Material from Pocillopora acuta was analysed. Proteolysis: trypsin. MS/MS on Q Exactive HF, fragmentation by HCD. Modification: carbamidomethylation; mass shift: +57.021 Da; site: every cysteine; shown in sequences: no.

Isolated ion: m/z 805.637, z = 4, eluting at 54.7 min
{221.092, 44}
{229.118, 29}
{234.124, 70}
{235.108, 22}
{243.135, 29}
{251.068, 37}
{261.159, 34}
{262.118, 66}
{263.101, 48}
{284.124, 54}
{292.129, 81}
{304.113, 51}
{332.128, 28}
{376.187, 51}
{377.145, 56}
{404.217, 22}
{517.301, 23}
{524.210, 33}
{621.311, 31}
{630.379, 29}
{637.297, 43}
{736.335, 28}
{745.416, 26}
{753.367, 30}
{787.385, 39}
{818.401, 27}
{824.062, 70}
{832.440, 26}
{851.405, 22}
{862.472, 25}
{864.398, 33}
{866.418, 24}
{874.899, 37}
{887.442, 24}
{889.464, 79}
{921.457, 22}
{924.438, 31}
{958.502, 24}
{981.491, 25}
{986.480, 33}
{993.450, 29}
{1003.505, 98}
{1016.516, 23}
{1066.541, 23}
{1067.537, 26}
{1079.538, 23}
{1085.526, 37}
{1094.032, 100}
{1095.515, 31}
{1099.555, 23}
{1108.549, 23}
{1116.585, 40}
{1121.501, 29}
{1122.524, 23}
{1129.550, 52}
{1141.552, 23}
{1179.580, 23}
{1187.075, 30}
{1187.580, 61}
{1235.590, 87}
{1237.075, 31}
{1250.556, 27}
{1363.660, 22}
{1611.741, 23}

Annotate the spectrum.
234.12 a2; 262.12 b2; 284.12 int. PDA; 376.19 int. DFL; 377.15 b3; 524.21 b4; 621.31 y5; 637.30 b5; 736.34 y6; 753.37 y19+++; 824.06 y21+++; 864.40 y7; 874.90 y14++; 924.44 y15++; 993.45 y8; 1085.53 y18-NH3++; 1094.03 y18++; 1121.50 y9; 1129.55 y19++; 1187.08 y20++; 1187.58 y20++ isotope; 1235.59 y21++; 1250.56 y10; 1611.74 y13

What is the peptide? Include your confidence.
{"NFDFLIPDAPELVHTFLEQEQDASCKR": "secure"}